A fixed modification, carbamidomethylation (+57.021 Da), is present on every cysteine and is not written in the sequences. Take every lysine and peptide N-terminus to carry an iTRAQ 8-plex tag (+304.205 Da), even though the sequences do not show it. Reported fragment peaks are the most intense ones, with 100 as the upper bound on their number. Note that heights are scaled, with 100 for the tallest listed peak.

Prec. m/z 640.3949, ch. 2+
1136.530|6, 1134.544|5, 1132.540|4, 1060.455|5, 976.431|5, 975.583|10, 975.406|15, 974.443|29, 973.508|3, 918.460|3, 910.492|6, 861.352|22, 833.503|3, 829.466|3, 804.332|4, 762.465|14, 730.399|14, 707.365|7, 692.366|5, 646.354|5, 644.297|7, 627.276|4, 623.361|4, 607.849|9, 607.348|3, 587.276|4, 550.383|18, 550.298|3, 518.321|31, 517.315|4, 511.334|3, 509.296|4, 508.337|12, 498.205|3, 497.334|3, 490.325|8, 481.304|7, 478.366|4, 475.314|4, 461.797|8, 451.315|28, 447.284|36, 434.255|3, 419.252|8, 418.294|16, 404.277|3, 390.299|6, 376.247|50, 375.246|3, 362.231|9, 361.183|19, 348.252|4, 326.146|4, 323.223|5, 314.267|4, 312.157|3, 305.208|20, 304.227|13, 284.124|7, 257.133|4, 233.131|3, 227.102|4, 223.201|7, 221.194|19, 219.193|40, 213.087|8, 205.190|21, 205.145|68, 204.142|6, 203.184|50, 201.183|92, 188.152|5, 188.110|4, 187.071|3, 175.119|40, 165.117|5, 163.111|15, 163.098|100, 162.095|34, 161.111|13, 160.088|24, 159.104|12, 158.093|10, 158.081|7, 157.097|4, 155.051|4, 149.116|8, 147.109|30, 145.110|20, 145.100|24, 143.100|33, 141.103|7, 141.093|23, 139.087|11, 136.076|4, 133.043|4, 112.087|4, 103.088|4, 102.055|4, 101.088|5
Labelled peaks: 451.315 y1 +K | 550.383 y2 +V | 762.465 y4 +PD | 833.503 y5 +A | 376.247 b1 +A | 447.284 b2 +A | 518.321 b3 +A | 730.399 b5 +PD | 829.466 b6 +V | 348.252 a1 | 490.325 a3 | 305.208 tag ion
Candidate: AAAPDVK
Confidence: fairly confident
Elemental formula: C43[13C]14H98N14[15N]2O16 | Calculated mass: 1278.7757 Da | Mass error: -0.4 ppm | Explained intensity: 17% | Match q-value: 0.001 | Protein: Tenascin (TNC, P24821) | Cleavage: one end was not made by the enzyme

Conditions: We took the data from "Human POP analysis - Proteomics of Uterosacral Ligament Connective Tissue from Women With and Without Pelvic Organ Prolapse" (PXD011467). The sample comes from Homo sapiens. Recorded for this sample: material: uterosacral ligament connective tissue. The enzyme used for digestion was trypsin. Data were collected on Q Exactive.